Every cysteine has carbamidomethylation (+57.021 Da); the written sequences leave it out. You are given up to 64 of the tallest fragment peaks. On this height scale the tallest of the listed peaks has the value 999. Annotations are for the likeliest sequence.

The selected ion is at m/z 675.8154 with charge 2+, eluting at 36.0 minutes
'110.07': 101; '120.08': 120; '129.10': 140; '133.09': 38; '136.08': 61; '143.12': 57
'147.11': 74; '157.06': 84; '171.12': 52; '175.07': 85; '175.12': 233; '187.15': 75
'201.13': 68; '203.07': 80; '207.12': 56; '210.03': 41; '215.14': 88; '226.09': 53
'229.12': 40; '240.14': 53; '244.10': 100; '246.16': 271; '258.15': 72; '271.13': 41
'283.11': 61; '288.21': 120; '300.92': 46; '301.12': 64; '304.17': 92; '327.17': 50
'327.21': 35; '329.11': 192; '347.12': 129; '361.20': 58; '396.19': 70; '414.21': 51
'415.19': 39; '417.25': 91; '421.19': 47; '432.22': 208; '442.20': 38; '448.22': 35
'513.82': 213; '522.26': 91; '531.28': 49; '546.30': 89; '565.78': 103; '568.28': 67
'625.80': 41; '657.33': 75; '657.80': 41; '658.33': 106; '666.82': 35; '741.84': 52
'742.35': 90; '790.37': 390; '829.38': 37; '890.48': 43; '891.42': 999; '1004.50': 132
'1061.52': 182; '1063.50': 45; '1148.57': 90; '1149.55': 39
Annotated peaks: y1 +R = 175.12, y2 +E = 304.17, y3 +I = 417.25, y4 +E = 546.30, y6 +DE = 790.37, y7 +T = 891.42, y8 +L = 1004.50, y9 +G = 1061.52, y10 +S = 1148.57, b2 +S[Formyl]S = 203.07, b4 +SG = 347.12, y5-H2O = 657.33, y9-H2O²⁺ = 522.26, y10-H2O²⁺ = 565.78, b4-H2O = 329.11, b5-H2O = 442.20, a2 = 175.07, internal GL-CO = 143.12, internal GL = 171.12, internal LT-CO = 187.15, internal LT = 215.14, internal SGL-H2O = 240.14, internal SGL = 258.15
ID: S[Formyl]SSGLTDEEIER (prob. 0.25) / SS[Formyl]SGLTDEEIER (prob. 0.25) / [Formyl]-SSSGLTDEEIER (prob. 0.25) / SSS[Formyl]GLTDEEIER (prob. 0.10)
The site of the modification is ambiguous.
From protein: Chaperone protein DnaK (dnaK, A0A1D2KP24) | Protein positions: 473-484 | Species: Brochothrix thermosphacta | Observed mass: 1349.616 Da

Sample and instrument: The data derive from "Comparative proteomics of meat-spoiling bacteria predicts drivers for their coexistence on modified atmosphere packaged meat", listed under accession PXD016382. The sample: material: bacterial cells; medium: meat simulation medium; time: exponential growth phase. enzyme=trypsin. Instrument: Q Exactive HF-X (fragmentation by HCD).